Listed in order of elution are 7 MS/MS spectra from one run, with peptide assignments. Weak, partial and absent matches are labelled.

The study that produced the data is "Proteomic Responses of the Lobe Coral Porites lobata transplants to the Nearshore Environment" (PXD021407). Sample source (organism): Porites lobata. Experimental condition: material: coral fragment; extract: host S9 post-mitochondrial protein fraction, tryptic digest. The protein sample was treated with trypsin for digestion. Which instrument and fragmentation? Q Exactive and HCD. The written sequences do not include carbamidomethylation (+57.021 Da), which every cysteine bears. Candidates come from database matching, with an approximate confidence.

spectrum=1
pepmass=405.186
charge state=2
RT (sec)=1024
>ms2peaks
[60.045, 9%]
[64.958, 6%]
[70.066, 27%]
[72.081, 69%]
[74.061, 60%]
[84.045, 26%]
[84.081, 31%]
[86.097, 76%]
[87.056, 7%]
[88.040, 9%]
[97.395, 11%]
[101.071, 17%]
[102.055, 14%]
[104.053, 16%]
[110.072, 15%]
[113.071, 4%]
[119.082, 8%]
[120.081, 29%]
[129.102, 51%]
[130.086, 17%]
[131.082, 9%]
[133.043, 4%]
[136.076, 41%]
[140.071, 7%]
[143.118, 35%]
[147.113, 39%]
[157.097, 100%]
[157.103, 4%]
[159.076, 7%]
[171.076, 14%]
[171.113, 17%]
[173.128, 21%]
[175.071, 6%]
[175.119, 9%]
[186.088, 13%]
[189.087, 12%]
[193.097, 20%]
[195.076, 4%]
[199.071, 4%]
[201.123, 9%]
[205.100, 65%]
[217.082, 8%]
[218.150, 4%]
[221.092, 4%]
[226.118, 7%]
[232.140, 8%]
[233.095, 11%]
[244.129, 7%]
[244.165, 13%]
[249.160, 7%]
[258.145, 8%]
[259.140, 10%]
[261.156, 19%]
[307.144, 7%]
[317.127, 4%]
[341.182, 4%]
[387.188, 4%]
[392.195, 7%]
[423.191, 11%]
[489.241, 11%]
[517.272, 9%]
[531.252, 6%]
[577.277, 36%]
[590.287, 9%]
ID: TMANMNK
Conf.: 45%
Fragment annotation: {"205.100": "a2", "74.061": "a1", "129.102": "y1-H2O", "147.113": "y1", "577.277": "y5", "84.081": "Imm-K-NH3", "261.156": "y2", "130.086": "y1-NH3", "104.053": "Imm-M", "233.095": "b2", "392.195": "y3", "244.129": "y2-NH3", "87.056": "Imm-N", "317.127": "int MAN"}

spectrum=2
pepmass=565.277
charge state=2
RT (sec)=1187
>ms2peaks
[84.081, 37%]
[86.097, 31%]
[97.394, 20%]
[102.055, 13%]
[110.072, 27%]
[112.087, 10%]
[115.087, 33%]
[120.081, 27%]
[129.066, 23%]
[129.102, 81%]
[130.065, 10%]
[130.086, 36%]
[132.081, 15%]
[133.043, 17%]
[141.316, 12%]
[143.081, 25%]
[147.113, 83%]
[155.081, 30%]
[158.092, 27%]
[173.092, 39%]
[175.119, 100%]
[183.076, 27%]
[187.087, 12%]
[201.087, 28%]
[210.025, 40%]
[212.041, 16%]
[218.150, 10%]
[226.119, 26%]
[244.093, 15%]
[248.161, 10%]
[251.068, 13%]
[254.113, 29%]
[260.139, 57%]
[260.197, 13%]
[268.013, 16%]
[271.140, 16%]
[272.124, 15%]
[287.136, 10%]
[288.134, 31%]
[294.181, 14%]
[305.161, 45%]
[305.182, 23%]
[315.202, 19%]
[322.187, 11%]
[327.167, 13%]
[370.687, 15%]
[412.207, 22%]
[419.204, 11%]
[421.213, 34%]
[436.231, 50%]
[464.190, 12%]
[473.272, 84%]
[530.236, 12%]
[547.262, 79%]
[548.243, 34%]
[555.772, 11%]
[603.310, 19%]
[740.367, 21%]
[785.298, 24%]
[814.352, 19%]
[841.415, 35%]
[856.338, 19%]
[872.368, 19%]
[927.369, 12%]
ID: TWTHSSNPAK picked at isotope +1
Conf.: 99%
Stretches of unproven order: T1-W2, S5-N7
Fragment annotation: {"147.113": "y1", "129.102": "y1-H2O", "260.139": "a2", "84.081": "Imm-K-NH3", "130.086": "y1-NH3", "841.415": "y8", "421.213": "y8++", "288.134": "b2", "110.072": "Imm-H", "412.207": "y8-H2O++", "740.367": "y7", "315.202": "y3", "814.352": "b7", "603.310": "y6", "370.687": "y7++", "555.772": "precursor-H2O++", "218.150": "y2"}

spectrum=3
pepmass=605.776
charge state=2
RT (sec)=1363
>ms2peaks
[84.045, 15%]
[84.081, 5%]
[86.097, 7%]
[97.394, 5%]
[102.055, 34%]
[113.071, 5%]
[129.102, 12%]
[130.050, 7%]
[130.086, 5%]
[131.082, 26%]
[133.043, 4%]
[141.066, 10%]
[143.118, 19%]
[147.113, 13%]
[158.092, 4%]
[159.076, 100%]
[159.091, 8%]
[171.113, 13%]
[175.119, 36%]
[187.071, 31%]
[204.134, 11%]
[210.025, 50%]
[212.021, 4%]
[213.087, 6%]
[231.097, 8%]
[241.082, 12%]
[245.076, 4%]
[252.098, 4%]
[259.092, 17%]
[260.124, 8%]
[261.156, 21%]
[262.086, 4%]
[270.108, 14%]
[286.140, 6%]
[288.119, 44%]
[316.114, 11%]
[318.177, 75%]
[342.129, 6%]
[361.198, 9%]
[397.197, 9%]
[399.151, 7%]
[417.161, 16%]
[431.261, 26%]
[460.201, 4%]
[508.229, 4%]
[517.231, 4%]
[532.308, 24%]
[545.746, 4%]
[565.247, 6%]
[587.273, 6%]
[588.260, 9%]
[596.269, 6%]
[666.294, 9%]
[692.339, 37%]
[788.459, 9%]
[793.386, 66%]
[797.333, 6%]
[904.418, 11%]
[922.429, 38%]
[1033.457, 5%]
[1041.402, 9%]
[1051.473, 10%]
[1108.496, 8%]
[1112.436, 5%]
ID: TGEETCTLGGGK picked at isotope +1
Conf.: 99%
Stretches of unproven order: none
Fragment annotation: {"159.076": "b2", "318.177": "y4", "793.386": "y8", "288.119": "b3", "922.429": "y9", "692.339": "y7", "102.055": "Imm-E", "187.071": "int GE", "131.082": "a2", "431.261": "y5", "532.308": "y6", "261.156": "y3", "143.118": "int LG-CO", "259.092": "int EE", "417.161": "b4", "84.045": "Imm-E-H2O", "270.108": "b3-H2O", "171.113": "int LG", "147.113": "y1", "129.102": "y1-H2O", "241.082": "int EE-H2O", "204.134": "y2", "904.418": "y9-H2O", "316.114": "int GEE", "1051.473": "y10", "141.066": "b2-H2O", "397.197": "y8++", "231.097": "int ET", "1108.496": "y11", "260.124": "a3", "86.097": "Imm-L/I", "399.151": "b4-H2O", "213.087": "int ET-H2O", "596.269": "precursor-H2O++", "130.086": "y1-NH3", "84.081": "Imm-K-NH3", "1033.457": "y10-H2O", "517.231": "y10-H2O++", "133.043": "Imm-C(cam)", "545.746": "y11-H2O++", "262.086": "int TC"}

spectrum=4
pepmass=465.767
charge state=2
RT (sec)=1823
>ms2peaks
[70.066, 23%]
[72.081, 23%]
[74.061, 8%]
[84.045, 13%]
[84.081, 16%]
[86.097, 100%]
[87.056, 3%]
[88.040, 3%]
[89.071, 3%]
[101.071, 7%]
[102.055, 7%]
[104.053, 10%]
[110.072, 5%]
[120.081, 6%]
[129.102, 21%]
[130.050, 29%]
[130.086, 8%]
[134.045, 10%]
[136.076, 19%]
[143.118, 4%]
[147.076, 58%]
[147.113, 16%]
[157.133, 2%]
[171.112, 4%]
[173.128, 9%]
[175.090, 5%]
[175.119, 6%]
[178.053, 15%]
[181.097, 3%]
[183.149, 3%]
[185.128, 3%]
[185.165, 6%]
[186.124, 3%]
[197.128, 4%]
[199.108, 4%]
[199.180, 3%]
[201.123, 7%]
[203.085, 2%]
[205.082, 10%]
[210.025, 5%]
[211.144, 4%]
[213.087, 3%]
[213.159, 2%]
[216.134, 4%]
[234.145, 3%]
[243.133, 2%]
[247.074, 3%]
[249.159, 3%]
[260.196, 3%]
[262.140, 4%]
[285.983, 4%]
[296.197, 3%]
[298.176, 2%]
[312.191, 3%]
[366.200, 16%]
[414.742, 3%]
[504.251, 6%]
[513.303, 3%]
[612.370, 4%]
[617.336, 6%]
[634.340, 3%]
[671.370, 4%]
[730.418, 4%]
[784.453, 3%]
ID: KSPTVTGLQ
Conf.: 95%
Specificity: one end was not made by the enzyme; Stretches of unproven order: K1-S2, P3-V5, T6-G7
Fragment annotation: {"86.097": "Imm-L/I", "147.076": "y1", "130.050": "y1-NH3", "70.066": "Imm-P", "72.081": "Imm-V", "84.081": "Imm-K-NH3", "84.045": "Imm-Q-NH3", "173.128": "int TV-CO", "74.061": "Imm-T", "201.123": "int TV", "101.071": "Imm-Q", "171.112": "int GL", "671.370": "b7", "143.118": "int GL-CO", "199.108": "b2-NH3", "216.134": "b2", "784.453": "b8", "513.303": "b5", "243.133": "y2-NH3", "298.176": "int PTV"}

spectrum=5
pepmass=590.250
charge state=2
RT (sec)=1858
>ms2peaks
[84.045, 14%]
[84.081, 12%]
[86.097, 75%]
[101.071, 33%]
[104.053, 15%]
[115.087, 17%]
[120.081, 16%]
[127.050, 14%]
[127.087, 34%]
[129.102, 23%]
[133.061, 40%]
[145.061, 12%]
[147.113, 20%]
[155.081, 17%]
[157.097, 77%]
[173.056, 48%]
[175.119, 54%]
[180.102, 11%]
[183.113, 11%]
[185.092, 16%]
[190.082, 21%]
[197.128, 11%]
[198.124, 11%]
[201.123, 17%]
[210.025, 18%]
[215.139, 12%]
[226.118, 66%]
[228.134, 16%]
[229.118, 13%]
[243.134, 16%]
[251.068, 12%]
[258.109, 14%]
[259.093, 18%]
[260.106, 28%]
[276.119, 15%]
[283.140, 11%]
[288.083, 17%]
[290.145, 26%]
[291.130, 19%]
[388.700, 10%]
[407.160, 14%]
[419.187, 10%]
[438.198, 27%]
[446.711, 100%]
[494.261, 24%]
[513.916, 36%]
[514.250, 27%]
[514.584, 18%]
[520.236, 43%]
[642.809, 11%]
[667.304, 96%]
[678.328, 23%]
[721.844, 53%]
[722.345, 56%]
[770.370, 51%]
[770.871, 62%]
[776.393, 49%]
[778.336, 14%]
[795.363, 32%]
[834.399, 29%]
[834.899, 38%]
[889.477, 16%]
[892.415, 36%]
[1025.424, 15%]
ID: GDDPQFTEDR
Conf.: 99%
Specificity: one end was not made by the enzyme; Stretches of unproven order: G1-D2
Fragment annotation: {"446.711": "y7++", "667.304": "y5", "175.119": "y1", "173.056": "b2", "520.236": "y4", "892.415": "y7", "101.071": "Imm-Q", "795.363": "y6", "438.198": "y7-NH3++", "290.145": "y2", "288.083": "b3", "120.081": "Imm-F", "84.045": "Imm-E-H2O", "778.336": "y6-NH3", "145.061": "a2", "419.187": "y3"}

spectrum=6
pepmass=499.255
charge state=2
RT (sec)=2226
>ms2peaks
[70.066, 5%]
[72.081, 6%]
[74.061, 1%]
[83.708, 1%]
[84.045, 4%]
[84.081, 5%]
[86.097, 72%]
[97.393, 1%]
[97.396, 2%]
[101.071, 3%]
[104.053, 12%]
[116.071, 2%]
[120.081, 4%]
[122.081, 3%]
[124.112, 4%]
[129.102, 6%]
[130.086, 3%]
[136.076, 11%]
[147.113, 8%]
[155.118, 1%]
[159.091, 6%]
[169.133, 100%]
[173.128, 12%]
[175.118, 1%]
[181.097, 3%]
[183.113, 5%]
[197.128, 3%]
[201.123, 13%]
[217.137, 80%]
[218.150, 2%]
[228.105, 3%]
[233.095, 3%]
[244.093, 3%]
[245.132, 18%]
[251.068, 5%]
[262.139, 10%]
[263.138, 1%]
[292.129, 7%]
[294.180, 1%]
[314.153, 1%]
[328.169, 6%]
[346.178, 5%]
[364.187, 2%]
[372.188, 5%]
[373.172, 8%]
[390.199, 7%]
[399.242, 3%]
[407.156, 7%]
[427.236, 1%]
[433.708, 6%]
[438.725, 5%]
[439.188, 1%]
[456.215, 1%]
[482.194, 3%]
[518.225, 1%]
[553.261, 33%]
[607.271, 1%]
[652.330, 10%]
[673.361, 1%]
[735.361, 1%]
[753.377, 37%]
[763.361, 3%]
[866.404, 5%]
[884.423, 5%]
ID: LMTVYQDK
Conf.: 99%
Specificity: one end was not made by the enzyme; Stretches of unproven order: none
Fragment annotation: {"217.137": "a2", "86.097": "Imm-L/I", "753.377": "y6", "553.261": "y4", "245.132": "b2", "201.123": "int TV", "173.128": "int TV-CO", "104.053": "Imm-M", "136.076": "Imm-Y", "262.139": "y2", "652.330": "y5", "147.113": "y1", "373.172": "y3-NH3", "407.156": "int YQD", "390.199": "y3", "292.129": "int YQ", "433.708": "y7-H2O++", "328.169": "b3-H2O", "72.081": "Imm-V", "129.102": "y1-H2O", "884.423": "y7", "84.081": "Imm-K-NH3", "866.404": "y7-H2O", "346.178": "b3", "183.113": "int TV-H2O", "372.188": "y3-H2O", "84.045": "Imm-Q-NH3", "101.071": "Imm-Q", "244.093": "int QD", "233.095": "int MT", "130.086": "y1-NH3", "364.187": "int TVY", "263.138": "int VY", "735.361": "y6-H2O", "427.236": "b4-H2O", "74.061": "Imm-T"}

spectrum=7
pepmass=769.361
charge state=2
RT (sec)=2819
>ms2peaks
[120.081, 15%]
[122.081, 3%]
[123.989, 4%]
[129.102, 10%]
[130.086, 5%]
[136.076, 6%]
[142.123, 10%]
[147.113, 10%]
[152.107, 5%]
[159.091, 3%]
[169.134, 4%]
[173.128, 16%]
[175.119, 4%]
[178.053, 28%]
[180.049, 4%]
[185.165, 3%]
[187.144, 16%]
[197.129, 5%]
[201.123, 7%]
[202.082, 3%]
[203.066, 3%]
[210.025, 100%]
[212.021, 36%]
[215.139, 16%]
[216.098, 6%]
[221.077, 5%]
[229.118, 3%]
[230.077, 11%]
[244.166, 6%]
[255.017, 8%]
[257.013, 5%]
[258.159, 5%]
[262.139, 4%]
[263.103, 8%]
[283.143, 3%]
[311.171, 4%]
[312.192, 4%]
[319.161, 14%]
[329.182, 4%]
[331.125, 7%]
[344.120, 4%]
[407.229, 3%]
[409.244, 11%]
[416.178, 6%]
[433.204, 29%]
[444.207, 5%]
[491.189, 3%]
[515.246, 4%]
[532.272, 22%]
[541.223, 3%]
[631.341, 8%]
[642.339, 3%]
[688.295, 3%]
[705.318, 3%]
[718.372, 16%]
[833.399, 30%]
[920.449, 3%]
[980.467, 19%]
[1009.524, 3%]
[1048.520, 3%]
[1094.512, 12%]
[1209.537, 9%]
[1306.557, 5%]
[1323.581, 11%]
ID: LTNDNFDSVVNGDK
Conf.: 99%
Specificity: one end was not made by the enzyme; Stretches of unproven order: L1-T2
Fragment annotation: {"833.399": "y8", "433.204": "y4", "532.272": "y5", "980.467": "y9", "187.144": "a2", "718.372": "y7", "215.139": "b2", "120.081": "Imm-F", "319.161": "y3", "1094.512": "y10", "230.077": "int ND", "1323.581": "y12", "147.113": "y1", "129.102": "y1-H2O", "1209.537": "y11", "631.341": "y6", "263.103": "int FD", "331.125": "int TND", "416.178": "y4-NH3", "216.098": "int TN", "444.207": "b4", "197.129": "b2-H2O", "130.086": "y1-NH3", "1306.557": "y12-NH3", "311.171": "b3-H2O", "515.246": "y5-NH3", "329.182": "b3", "262.139": "y2", "344.120": "int NDN", "541.223": "b5-NH3", "203.066": "int DS", "705.318": "b6", "688.295": "b6-NH3", "202.082": "int ND-CO", "491.189": "int NDNF"}